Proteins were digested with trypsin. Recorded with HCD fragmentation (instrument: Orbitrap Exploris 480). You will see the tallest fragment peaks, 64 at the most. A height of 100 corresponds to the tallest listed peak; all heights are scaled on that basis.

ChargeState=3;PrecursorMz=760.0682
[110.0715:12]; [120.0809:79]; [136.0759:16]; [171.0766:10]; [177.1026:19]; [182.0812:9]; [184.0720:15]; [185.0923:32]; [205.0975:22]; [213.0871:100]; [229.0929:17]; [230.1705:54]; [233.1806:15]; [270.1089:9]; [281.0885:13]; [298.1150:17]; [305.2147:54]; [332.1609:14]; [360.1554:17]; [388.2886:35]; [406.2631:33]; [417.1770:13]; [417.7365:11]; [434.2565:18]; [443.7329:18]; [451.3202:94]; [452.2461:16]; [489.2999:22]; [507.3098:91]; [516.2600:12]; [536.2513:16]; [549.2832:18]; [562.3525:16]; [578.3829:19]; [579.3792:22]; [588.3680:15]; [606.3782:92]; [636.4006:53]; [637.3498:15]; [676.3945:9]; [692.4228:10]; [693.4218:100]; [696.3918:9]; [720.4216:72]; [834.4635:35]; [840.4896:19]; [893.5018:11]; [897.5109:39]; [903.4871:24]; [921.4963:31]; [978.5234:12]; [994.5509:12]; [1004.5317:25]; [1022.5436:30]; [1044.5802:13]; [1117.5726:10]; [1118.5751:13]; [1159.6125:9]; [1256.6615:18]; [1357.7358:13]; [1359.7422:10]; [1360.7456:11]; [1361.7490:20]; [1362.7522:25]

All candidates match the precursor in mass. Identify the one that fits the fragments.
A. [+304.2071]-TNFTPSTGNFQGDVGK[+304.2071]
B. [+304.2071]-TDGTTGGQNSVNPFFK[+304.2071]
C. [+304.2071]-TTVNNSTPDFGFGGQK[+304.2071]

Answer: C, [+304.2071]-TTVNNSTPDFGFGGQK[+304.2071]. Matched b and y fragment ions: 2 for A, 2 for B and 16 for C.

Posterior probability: 0.99
Ion assignments: 693.4218: y4; 213.0871: int PD; 451.3202: y1; 606.3782: b3; 507.3098: b2; 120.0809: imm(F); 720.4216: b4; 305.2147: whole tag; 636.4006: y3; 897.5109: y6; 834.4635: b5; 406.2631: b1; 185.0923: int PD-CO; 921.4963: b6; 1022.5436: b7; 1004.5317: b7-H2O; 903.4871: b6-H2O; 579.3792: y2; 205.0975: int FG; 489.2999: b2-H2O; 177.1026: int FG-CO; 840.4896: y5; 578.3829: a3; 1256.6615: y9; 360.1554: int PDF; 229.0929: int NN; 562.3525: y2-NH3; 588.3680: b3-H2O; 417.1770: int PDFG; 1044.5802: y7; 994.5509: a7; 893.5018: a6; 692.4228: a4; 1159.6125: y8; 676.3945: y4-NH3